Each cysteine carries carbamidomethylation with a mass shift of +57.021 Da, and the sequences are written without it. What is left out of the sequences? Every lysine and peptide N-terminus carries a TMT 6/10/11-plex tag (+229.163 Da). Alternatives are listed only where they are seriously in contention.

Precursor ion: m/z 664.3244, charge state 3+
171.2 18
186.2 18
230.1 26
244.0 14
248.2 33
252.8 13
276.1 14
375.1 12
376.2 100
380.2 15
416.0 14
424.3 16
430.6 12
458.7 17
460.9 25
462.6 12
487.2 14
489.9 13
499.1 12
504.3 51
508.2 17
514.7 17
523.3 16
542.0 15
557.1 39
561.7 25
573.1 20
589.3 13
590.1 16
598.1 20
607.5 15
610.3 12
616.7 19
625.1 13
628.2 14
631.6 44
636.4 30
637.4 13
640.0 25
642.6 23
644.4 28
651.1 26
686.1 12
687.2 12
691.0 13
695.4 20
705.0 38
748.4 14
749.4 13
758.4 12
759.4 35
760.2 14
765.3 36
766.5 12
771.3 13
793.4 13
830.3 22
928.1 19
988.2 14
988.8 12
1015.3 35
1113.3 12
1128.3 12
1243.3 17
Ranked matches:
#1 NCS(ph)WAQGLNFQK, probability 99%
Mods: phosphorylation on S3; Elemental formula: C79[13C]8H134N21[15N]2O26PS; Mass error: -1.2 ppm; From protein: Leptin receptor (LEPR, P48357); Observed mass: 1989.951 Da; Order taken from the database: N1-A5, Q6-G7
Labelled peaks:
171.2 18 ?
186.2 18 ?
230.1 26 ?
244.0 14 ?
248.2 33 ?
252.8 13 y2++ or b2++
276.1 14 ?
375.1 12 ?
376.2 100 y1
380.2 15 ?
416.0 14 ?
424.3 16 ?
430.6 12 ?
458.7 17 ?
460.9 25 ?
462.6 12 ?
487.2 14 y2-NH3 or b2-NH3
489.9 13 ?
499.1 12 ?
504.3 51 y2
508.2 17 b7-H3PO4++
514.7 17 ?
523.3 16 ?
542.0 15 ?
557.1 39 b7++
561.7 25 ?
573.1 20 b3-H3PO4
589.3 13 ?
590.1 16 ?
598.1 20 ?
607.5 15 ?
610.3 12 ?
616.7 19 ?
625.1 13 ?
628.2 14 ?
631.6 44 precursor-H3PO4+++
636.4 30 ?
637.4 13 ?
640.0 25 ?
642.6 23 ?
644.4 28 ?
651.1 26 y3
686.1 12 ?
687.2 12 ?
691.0 13 ?
695.4 20 b10-H3PO4++ or y10-H3PO4++
705.0 38 ?
748.4 14 ?
749.4 13 ?
758.4 12 ?
759.4 35 b11-H3PO4++
760.2 14 ?
765.3 36 y4
766.5 12 y4 iso1
771.3 13 ?
793.4 13 ?
830.3 22 b5-H3PO4
928.1 19 b5
988.2 14 ?
988.8 12 ?
1015.3 35 b7-H3PO4
1113.3 12 b7
1128.3 12 ?
1243.3 17 ?

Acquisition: Organism: Homo sapiens. Sample conditions: material: liver biopsy; clinical group: chronic hepatitis C virus infection; treatment: before and after direct-acting antiviral therapy mixed in TMT plex. The data come from Orbitrap Fusion. Fragments were measured at unit resolution, so match them within 0.5 m/z.